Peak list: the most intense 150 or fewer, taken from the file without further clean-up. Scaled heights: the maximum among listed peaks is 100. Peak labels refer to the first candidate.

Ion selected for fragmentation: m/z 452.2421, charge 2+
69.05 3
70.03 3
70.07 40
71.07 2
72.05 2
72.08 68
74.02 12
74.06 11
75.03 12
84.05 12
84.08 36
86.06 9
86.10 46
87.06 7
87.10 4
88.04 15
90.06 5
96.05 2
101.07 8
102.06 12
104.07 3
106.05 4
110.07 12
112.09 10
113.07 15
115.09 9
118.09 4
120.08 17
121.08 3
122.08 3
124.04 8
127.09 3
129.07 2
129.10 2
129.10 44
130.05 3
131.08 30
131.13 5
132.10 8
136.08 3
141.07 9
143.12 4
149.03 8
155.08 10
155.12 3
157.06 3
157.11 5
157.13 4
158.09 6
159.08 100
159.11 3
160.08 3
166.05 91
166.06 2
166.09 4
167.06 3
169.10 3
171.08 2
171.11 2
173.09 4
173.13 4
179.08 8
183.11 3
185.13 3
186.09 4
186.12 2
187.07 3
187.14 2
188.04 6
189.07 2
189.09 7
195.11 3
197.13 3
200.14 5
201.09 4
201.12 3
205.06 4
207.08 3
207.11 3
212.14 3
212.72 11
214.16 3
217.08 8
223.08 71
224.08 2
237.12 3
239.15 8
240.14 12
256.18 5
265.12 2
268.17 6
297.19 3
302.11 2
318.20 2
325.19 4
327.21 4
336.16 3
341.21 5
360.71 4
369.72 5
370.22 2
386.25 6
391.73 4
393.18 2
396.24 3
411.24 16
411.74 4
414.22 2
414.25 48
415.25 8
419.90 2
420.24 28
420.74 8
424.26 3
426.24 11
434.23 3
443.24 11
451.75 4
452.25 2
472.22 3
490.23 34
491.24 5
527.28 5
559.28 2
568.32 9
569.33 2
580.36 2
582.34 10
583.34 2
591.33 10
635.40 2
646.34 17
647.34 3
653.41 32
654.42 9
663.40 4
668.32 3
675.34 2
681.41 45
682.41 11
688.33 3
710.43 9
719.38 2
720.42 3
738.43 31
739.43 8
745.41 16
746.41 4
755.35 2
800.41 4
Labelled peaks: y1+ 166.05, y2+ 223.08, y3+ 336.16, y4+ 393.18, y5+ 490.23, y6+ 646.34, y7+ 745.41, b2+ 159.08, b4+ 414.25, b6+ 568.32, b7+ 681.41, b7++ 341.21, b8+ 738.43, b8++ 369.72, y1-CH4SO+ 102.06, y2-H2O+ 205.06, y5-CH4SO+ 426.24, y6-CH4SO+ 582.34, b2-H2O+ 141.07, b3-H2O+ 240.14, b4-H2O+ 396.24, b7-H2O+ 663.40, b8-H2O+ 720.42, b8-H2O++ 360.71, a2+ 131.08, a4+ 386.25, a7+ 653.41, a8+ 710.43, precursor-CH4SO++ 420.24, precursor-H2O++ 443.24, int(PG-CO) 127.09, int(GL-CO) 143.12, int(PG) 155.08, int(GL) 171.11, int(TV-CO) 173.13, int(TV-H2O) 183.11, int(TV) 201.12, int(VR) 256.18, int(PGL) 268.17, int(PGLG) 325.19, imm P 70.07, imm V 72.08, imm T 74.06, imm L/I 86.10, imm R-NH3 112.09, imm P iso1 71.07, imm L/I iso1 87.10, b2+ iso1 160.08, y1+ iso1 167.06, y2+ iso1 224.08, b8++ iso1 370.22, b4+ iso1 415.25, precursor-CH4SO++ iso1 420.74, y5+ iso1 491.24, b6+ iso1 569.33, y6-CH4SO+ iso1 583.34, y6+ iso1 647.34, a7+ iso1 654.42, b7+ iso1 682.41, b8+ iso1 739.43, y7+ iso1 746.41
Ranked matches: {"GTVRPGLGM[+15.9949]": 0.99}
Modifications: oxidation on M9 | Elemental formula: C37H66N12O12S | Precursor mass error: +5.8 ppm | Intensity explained: 66% | Neutral mass: 902.470 Da

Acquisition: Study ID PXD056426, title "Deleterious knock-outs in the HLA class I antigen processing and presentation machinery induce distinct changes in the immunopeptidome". Taxonomy: Homo sapiens. Conditions of this sample: strain: HAP1; material: cultured cells; extract: HLA class I immunopeptides (W6/32 immunoprecipitation). The samples were not digested with a protease. Spectra from Q Exactive HF, fragmentation method HCD.